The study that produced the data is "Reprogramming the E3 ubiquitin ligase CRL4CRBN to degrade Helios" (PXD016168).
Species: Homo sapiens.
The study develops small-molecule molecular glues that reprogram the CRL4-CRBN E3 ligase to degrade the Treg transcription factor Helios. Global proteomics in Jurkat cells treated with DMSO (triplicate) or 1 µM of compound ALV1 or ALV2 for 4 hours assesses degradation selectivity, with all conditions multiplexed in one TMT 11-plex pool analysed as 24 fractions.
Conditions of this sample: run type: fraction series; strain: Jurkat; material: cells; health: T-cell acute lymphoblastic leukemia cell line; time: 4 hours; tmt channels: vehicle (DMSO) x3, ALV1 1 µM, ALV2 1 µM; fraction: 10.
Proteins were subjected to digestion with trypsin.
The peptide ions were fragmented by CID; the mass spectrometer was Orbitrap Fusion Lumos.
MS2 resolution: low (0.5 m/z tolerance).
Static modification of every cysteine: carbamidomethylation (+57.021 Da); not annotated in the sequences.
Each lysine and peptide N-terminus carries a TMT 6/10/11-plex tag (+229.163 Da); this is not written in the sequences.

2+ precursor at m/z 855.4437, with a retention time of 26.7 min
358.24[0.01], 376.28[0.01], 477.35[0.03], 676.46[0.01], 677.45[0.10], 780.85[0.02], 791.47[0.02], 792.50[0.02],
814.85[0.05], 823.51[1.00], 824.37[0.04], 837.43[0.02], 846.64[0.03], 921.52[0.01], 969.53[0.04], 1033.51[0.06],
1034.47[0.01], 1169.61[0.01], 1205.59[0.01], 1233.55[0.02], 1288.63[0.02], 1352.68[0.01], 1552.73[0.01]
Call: QM(+15.99)GNLEDAETK, almost certain, 99%
Modifications: oxidation on M2
Elemental formula: C65[13C]8H122N16[15N]2O26S
Error: +1.2 ppm
Bond coverage: 6 of 10
Taxon: Homo sapiens
Precursor neutral mass: 1708.873 Da
Order taken from the database: M2-L5, A8-E9
Peak identities:
m/z 376.28: y1
m/z 677.45: y4
m/z 792.50: y5
m/z 846.64: parent-H2O(2+)
m/z 921.52: y6
m/z 1033.51: b7
m/z 1034.47: b7 isotope
m/z 1233.55: b9
m/z 1352.68: y10